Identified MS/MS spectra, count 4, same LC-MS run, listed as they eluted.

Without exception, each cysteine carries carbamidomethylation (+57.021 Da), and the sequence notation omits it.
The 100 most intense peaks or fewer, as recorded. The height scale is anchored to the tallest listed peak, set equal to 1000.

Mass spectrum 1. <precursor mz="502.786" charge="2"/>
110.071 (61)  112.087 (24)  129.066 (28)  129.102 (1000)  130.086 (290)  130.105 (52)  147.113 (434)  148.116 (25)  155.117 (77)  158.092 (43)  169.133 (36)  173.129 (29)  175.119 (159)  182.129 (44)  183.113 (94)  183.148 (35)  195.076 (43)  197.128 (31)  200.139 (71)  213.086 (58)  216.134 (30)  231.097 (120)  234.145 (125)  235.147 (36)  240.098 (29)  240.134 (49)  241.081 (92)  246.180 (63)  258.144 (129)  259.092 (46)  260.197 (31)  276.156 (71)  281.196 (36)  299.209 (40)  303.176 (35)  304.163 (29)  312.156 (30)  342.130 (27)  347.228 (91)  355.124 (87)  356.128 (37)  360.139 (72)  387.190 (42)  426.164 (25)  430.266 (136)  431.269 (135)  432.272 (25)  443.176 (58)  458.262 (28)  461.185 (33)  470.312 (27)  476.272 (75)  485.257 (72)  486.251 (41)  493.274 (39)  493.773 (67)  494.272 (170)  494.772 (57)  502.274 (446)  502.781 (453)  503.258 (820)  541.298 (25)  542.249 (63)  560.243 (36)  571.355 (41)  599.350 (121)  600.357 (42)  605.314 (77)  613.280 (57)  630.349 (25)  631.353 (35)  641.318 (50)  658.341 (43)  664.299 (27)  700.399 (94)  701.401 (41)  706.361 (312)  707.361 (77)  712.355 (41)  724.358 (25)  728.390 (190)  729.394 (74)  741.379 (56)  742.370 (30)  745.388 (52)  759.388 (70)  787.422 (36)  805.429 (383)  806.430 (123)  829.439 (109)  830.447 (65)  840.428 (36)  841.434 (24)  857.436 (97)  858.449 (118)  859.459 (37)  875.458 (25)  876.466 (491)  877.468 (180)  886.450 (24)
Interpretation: KAVTEETVK
Est. probability: 0.99
Next best: none
Formula: C43H77N11O16
Peaks accounted for:
129.102  y1-H2O+
130.086  y1-NH3+
130.105  y1-H2O+ 13C
147.113  y1+
148.116  y1+ 13C
182.129  b2-H2O+
183.113  b2-NH3+
200.139  b2+
213.086  int(TE-H2O)
231.097  int(TE)
241.081  int(EE-H2O)
246.180  y2+
259.092  int(EE)
281.196  b3-H2O+
299.209  b3+
342.130  int(TEE-H2O)
347.228  y3+
360.139  int(TEE)
458.262  y4-H2O+
461.185  int(TEET)
476.272  y4+
494.272  precursor-NH3++
494.772  precursor-NH3++ 13C
502.781  precursor++
605.314  y5+
630.349  a6+
641.318  b6-NH3+
658.341  b6+
706.361  y6+
707.361  y6+ 13C
741.379  b7-H2O+
759.388  b7+
787.422  y7-H2O+
805.429  y7+
806.430  y7+ 13C
858.449  b8+
859.459  b8+ 13C
876.466  y8+
877.468  y8+ 13C

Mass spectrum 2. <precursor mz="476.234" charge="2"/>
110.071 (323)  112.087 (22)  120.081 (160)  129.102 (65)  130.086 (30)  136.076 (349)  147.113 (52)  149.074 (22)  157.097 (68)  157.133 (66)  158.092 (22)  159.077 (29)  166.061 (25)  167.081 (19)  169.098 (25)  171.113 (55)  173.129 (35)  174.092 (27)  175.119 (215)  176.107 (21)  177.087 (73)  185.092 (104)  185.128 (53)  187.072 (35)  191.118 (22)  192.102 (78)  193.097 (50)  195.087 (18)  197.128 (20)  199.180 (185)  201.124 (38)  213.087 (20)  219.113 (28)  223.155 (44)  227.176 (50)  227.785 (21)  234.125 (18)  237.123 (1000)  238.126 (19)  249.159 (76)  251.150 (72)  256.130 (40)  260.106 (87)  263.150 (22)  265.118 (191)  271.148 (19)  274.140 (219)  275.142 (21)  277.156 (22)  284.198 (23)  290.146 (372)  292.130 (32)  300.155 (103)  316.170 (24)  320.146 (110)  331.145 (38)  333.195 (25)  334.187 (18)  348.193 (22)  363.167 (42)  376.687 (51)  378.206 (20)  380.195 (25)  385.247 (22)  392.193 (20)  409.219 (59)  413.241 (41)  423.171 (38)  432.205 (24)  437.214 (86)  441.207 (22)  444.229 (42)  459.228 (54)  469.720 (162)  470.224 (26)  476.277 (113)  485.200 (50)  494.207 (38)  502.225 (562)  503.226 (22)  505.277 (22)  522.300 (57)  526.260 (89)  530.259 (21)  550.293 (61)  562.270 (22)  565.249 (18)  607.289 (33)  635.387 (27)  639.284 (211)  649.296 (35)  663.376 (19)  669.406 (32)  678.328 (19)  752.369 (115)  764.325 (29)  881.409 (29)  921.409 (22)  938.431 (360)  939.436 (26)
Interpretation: LAMQYAPSA
Est. probability: 0.90
Next best: none
Formula: C42H66N10O13S
Peaks accounted for:
136.076  imm(Y)
157.133  a2+
159.077  y2-H2O+
177.087  y2+
185.128  b2+
256.130  y3-H2O+
274.140  y3+
275.142  y3+ 13C
316.170  b3+
444.229  b4+
607.289  b5+
678.328  b6+
Likely interfering peptide: TYIIGELHPDDR (3+, m/z 476.91): y1+ 175.119, b2+ 265.118, y2+ 290.146, y4+ 502.225, y5+ 639.284, y6+ 752.369, y7+ 881.409, y8+ 938.431

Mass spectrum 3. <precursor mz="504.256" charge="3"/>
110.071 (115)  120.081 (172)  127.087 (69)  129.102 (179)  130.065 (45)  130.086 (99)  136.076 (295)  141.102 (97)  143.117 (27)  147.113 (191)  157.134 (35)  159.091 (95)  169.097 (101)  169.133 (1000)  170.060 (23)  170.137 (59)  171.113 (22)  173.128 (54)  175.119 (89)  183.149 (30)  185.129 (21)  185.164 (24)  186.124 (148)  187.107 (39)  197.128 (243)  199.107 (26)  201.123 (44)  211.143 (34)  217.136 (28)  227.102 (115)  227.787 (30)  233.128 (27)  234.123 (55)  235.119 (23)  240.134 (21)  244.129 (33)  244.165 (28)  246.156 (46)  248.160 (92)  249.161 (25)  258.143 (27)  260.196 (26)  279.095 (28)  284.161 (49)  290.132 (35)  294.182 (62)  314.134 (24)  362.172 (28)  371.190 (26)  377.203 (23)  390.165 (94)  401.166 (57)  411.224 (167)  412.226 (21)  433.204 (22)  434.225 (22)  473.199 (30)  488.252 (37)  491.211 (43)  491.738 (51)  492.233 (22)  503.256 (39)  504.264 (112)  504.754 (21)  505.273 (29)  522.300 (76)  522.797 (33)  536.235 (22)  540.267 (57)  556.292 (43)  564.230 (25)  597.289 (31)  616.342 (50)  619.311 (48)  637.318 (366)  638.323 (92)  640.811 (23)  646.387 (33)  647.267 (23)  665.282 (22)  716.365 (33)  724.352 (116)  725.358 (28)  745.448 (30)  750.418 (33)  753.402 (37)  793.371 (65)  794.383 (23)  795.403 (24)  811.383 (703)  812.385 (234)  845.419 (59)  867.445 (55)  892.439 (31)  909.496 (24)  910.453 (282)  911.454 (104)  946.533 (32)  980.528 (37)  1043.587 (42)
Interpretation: NVWMINHLQEAR
Est. probability: 0.90
Next best: none
Formula: C66H103N21O18S
Peaks accounted for:
110.071  imm(H)
159.091  imm(W)
175.119  y1+
186.124  a2+
246.156  y2+
377.203  y6++
434.225  y7++
556.292  y9++
616.342  y5+
640.811  y10-NH3++
753.402  y6+
867.445  y7+
980.528  y8+

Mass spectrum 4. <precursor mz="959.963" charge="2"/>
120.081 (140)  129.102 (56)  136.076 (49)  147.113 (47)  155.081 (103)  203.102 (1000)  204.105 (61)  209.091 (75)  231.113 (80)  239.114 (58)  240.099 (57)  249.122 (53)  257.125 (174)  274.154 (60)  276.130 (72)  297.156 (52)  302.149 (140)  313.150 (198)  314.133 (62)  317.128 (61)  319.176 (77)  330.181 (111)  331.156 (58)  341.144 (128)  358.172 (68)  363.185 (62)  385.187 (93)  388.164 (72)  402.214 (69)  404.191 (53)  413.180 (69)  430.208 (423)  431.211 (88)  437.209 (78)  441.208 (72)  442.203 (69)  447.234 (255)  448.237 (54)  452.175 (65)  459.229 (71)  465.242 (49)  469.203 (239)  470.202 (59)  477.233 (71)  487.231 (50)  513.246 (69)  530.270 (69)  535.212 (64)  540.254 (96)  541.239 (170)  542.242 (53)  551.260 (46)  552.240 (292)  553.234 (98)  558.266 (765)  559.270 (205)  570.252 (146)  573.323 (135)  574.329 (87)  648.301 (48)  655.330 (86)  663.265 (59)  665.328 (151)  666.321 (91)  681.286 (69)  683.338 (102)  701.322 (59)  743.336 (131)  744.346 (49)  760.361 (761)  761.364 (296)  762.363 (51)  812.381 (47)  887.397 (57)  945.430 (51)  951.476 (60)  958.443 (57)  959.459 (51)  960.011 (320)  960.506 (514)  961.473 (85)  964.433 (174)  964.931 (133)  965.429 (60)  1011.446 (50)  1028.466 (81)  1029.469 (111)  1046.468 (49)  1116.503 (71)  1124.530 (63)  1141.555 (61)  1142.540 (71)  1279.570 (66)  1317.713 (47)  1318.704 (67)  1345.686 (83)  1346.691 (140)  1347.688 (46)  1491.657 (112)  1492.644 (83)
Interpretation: FTVEPENQTIPGFQQPS
Est. probability: 0.99
Next best: none
Formula: C86H127N21O29
Peaks accounted for:
120.081  imm(F)
203.102  y2+
204.105  y2+ 13C
231.113  b2-H2O+
249.122  b2+
302.149  int(PGF)
313.150  y3-H2O+
314.133  y3-NH3+
330.181  b3-H2O+
331.156  y3+
341.144  int(PEN)
404.191  int(FQQ)
430.208  int(PGFQ)
431.211  int(PGFQ) 13C
441.208  y4-H2O+
459.229  y4+
469.203  int(PENQ)
470.202  int(PENQ) 13C
477.233  b4+
558.266  int(PGFQQ)
559.270  int(PGFQQ) 13C
570.252  int(PENQT)
683.338  int(PENQTI)
743.336  y7-NH3+
744.346  y7-NH3+ 13C
760.361  y7+
761.364  y7+ 13C
762.363  y7+ 13C2
945.430  b8+
1028.466  b9-H2O+
1029.469  b9-NH3+
1046.468  b9+
1141.555  b10-H2O+
1142.540  b10-NH3+
Likely interfering peptide: MGQAVPAPAGAPPGGQPDYSAAWAEYYR (3+, m/z 960.12): b3+ 317.128, b4+ 388.164, b5+ 487.231, y5+ 701.322, y6+ 887.397, b11+ 951.476, y7+ 958.443, y9+ 1116.503, y10+ 1279.570, y12+ 1491.657

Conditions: The biological source of the sample is Mus musculus. Enzyme used for proteolysis: trypsin. Instrument and fragmentation method: Orbitrap Exploris 480, HCD.